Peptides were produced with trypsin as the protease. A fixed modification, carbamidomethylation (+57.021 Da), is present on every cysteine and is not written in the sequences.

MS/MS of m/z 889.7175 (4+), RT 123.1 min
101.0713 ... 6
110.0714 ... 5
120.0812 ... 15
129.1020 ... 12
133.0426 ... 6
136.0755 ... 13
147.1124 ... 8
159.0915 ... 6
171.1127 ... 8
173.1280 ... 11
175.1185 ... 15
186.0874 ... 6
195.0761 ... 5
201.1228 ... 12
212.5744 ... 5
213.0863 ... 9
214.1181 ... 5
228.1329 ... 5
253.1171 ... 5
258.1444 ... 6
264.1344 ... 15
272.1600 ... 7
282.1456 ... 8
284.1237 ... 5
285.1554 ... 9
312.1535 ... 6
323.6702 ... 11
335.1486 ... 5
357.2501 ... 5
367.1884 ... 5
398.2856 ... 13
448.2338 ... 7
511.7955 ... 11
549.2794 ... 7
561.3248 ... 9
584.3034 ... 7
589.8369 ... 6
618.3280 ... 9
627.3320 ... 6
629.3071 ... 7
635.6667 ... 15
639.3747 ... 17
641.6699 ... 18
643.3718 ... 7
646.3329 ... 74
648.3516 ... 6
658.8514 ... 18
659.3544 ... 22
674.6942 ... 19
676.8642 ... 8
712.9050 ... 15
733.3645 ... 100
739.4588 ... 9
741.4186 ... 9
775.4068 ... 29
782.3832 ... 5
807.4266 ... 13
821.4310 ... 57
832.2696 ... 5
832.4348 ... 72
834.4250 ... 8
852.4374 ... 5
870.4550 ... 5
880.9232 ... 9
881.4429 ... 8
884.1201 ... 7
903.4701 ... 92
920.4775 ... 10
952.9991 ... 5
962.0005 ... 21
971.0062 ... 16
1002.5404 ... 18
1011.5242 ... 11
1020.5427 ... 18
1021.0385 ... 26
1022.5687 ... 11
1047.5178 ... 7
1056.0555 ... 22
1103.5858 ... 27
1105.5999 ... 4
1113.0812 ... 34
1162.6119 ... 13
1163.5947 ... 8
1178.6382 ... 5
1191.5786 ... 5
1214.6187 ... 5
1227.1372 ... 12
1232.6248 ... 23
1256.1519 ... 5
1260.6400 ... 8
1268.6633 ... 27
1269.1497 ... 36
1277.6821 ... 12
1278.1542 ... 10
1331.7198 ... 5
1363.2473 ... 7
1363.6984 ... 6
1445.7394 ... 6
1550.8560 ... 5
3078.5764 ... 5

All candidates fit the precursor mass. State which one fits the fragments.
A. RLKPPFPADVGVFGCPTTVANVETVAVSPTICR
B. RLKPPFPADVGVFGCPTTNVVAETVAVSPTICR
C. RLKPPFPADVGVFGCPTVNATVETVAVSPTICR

Selected: A, RLKPPFPADVGVFGCPTTVANVETVAVSPTICR.

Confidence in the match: 99%
Identified fragments: 175.12 -> y1, 335.15 -> y2, 448.23 -> y3, 549.28 -> y4, 646.33 -> y5, 323.67 -> y5++, 733.36 -> y6, 367.19 -> y6++, 832.43 -> y7, 903.47 -> y8, 1002.54 -> y9, 1103.59 -> y10, 1232.62 -> y11, 1445.74 -> y13, 398.29 -> b3, 739.46 -> b6, 1022.57 -> b9, 511.80 -> b9++, 561.32 -> b10++, 589.84 -> b11++, 639.37 -> b12++, 712.91 -> b13++, 741.42 -> b14++, 821.43 -> b15++, 920.48 -> b17++, 971.01 -> b18++, 1020.54 -> b19++, 1056.06 -> b20++, 1113.08 -> b21++, 1162.61 -> b22++, 775.41 -> b22+++, 1227.14 -> b23++, 629.31 -> y5-NH3, 1214.62 -> y11-H2O, 962.00 -> b18-H2O++, 1011.52 -> b19-H2O++, 1268.66 -> b24-H2O++, 1269.15 -> b24-NH3++, 171.11 -> int VA, 173.13 -> int TV-CO, 186.09 -> int AN, 201.12 -> int TV, 214.12 -> int NV, 258.14 -> int AVS, 272.16 -> int TVA, 284.12 -> int PAD, 285.16 -> int VAN, 584.30 -> int PTTVAN, 120.08 -> imm(F), 133.04 -> imm(C(cam)), 1021.04 -> b19++ iso1